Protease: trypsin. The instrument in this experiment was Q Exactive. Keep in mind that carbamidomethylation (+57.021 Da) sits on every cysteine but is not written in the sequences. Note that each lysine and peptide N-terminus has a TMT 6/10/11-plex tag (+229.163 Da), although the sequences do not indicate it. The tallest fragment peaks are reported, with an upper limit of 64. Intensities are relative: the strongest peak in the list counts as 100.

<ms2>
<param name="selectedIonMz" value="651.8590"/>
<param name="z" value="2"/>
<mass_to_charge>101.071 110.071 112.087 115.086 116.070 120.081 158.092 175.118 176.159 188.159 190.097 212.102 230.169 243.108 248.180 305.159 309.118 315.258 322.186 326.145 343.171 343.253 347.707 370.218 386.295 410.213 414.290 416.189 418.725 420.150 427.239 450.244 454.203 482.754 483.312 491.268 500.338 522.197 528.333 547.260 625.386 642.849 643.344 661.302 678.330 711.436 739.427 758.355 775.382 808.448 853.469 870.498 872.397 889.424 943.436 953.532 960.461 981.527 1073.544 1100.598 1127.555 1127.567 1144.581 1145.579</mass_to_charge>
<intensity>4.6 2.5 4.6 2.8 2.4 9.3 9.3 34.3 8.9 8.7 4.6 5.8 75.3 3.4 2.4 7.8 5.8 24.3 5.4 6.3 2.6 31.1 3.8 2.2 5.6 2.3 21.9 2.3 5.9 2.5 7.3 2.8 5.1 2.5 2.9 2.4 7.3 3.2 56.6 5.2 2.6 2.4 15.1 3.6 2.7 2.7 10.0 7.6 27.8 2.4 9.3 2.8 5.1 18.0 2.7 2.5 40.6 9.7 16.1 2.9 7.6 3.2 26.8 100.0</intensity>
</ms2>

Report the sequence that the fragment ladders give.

The precursor appears at m/z 651.8590 with charge 2+; its neutral mass is 1301.703 Da.

Series: y; read from: C-terminus; start: water plus a proton (19.018):
y1 175.118: +156.100 = R
y2 322.186: +147.068 = F
y3 450.244: +128.058 = Q
y5 678.330: +228.086 = perhaps M + P, or N + N (order unknown)
y6 775.382: +97.052 = P
y7 889.424: +114.042 = N
y8 960.461: +71.037 = A
Last y ion to MH+: 342.25 = L/I with the terminal +229.16

b-ion series, N-terminus onward, starting at 1.007 (a proton):
b1 343.253: +342.246 = L/I with the terminal +229.16
b2 414.290: +71.037 = A
b3 528.333: +114.043 = N
b4 625.386: +97.053 = P
b5 739.427: +114.041 = N
b6 853.469: +114.042 = N
b7 981.527: +128.058 = Q
Difference between MH+ less water and the last b ion: 303.17 = perhaps F + R (order unknown)

Peptide matched to the spectrum: LANPNNQFR, computed mass 1301.704 Da. Note that the steps do not separate L from I.

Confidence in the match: high
Interpreted peaks:
tag ion 230.17
b3 528.33
y8 960.46
y1 175.12
b1 343.25
y6 775.38
a1 315.26
b2 414.29
y7 889.42
prec-NH3^2 643.34
b5 739.43
b7 981.53
b6 853.47
y1-NH3 158.09
Imm-F 120.08
y2-NH3 305.16
y6-NH3 758.36
a3 500.34
int(NPN) 326.15
int(NP) 212.10
a2 386.30
y2 322.19
y4-NH3 547.26
y7-NH3 872.40
int(PNNQ) 454.20
Imm-R-NH3 112.09
Imm-Q 101.07
y5-NH3 661.30
int(NQ) 243.11
y3 450.24
y5 678.33
a5 711.44
y8-NH3 943.44
b4 625.39
a7 953.53
prec-H2O^2 642.85